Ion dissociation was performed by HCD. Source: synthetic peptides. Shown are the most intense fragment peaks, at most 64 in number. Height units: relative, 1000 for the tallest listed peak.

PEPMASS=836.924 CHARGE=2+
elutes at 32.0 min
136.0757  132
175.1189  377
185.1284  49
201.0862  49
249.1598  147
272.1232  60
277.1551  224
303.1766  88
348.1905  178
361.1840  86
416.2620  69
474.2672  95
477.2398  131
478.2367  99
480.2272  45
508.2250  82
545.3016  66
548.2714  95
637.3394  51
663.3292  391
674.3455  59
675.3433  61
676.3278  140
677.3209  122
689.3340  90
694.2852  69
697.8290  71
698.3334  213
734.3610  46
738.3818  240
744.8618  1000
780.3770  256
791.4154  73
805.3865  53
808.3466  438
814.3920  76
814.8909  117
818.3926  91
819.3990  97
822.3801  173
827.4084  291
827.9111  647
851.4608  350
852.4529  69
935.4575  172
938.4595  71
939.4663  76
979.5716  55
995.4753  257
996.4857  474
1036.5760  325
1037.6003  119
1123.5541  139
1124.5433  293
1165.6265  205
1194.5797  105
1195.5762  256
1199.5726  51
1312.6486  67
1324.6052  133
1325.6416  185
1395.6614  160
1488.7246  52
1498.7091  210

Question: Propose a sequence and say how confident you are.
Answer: LAYC(+57.02)EGKLTYLADR
Confidence: 0.99
Competing matches: none

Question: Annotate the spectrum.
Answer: Imm-Y = 136.0757 | y1 = 175.1189 | b2 = 185.1284 | b3 = 348.1905 | y3 = 361.1840 | y4 = 474.2672 | a4 = 480.2272 | b4 = 508.2250 | y5 = 637.3394 | y11^2+ = 663.3292 | b6 = 694.2852 | y6 = 738.3818 | y12^2+ = 744.8618 | y13^2+ = 780.3770 | b7 = 822.3801 | parent-H2O^2+ = 827.9111 | y7 = 851.4608 | b8 = 935.4575 | y8 = 979.5716 | y9 = 1036.5760 | y10 = 1165.6265 | b10 = 1199.5726 | b11 = 1312.6486 | y11 = 1325.6416 | y12 = 1488.7246 | b13 = 1498.7091
Probable second peptide in the scan: YLAEAQGTYEELQR (2+), giving b2 = 277.1551 | y2 = 303.1766 | y3 = 416.2620 | y4 = 545.3016 | b5 = 548.2714 | y5 = 674.3455 | b6 = 676.3278 | y7 = 938.4595 | y8 = 995.4753 | y10 = 1194.5797